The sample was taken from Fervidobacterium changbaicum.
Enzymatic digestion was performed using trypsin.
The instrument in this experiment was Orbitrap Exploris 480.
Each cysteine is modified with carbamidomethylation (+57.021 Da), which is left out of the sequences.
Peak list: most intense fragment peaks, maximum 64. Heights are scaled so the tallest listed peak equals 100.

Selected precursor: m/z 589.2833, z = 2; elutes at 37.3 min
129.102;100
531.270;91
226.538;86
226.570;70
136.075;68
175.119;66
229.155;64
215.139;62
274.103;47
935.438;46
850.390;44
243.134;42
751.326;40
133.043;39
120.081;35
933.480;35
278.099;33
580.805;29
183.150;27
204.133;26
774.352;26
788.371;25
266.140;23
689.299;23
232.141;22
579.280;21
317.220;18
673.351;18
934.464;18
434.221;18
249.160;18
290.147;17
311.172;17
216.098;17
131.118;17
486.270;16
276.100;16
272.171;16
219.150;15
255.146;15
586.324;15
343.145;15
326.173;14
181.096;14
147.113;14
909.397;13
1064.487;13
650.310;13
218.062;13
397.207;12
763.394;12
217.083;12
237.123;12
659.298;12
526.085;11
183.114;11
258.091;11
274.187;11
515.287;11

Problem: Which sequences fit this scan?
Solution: IEFVDNNGNR
P(correct): 99%

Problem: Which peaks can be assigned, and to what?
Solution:
175.119  y1
215.139  a2
935.438  y8
243.134  b2
120.081  Imm-F
788.371  y7
689.299  y6
1064.487  y9

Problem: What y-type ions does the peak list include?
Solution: y1, y6, y7, y8 and y9.

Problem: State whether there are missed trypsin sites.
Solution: Zero.

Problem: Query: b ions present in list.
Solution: b2.

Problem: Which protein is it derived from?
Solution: Maltose/maltodextrin transport system permease protein (CBS1_02380, A0ABX5QQJ9), residues 224 to 233.